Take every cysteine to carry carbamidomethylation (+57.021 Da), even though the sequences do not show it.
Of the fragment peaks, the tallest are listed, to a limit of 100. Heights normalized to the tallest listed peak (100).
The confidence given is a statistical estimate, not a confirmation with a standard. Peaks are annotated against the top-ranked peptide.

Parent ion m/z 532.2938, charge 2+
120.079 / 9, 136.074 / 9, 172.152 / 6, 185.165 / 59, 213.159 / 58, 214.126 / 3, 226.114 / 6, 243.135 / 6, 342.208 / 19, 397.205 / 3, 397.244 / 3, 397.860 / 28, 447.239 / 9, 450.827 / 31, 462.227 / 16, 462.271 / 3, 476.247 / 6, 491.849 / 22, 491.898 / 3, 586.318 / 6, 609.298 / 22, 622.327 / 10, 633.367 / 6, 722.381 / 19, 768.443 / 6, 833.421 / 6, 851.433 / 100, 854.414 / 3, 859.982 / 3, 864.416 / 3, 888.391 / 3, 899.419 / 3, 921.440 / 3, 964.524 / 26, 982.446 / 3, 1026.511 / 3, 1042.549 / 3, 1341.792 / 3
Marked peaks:
mz,ion
120.079,imm F
185.165,a2
213.159,b2
243.135,LE internal
342.208,b3
447.239,LFW internal
462.227,y3
609.298,y4
722.381,y5
833.421,y6-H2O
851.433,y6
964.524,y7
Best hit: VLELFWEK, firm
Mods: none
Calculated monoisotopic mass: 1062.5750 Da
Precursor error: -1.8 ppm
Share of listed intensity explained: 66%
Backbone bonds with an ion: 5 of 7
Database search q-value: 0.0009
Precursor neutral mass: 1062.573 Da
Residues whose order the peaks leave open: W6-K8

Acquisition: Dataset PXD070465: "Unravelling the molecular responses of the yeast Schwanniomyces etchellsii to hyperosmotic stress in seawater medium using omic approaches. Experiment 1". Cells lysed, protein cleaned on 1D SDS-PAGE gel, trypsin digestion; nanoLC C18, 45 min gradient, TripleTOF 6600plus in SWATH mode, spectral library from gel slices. Sample details: organism: Schwanniomyces etchellsii; strain: CECT 11406; material: yeast cells. The protease used was trypsin. The instrument was TripleTOF 6600+.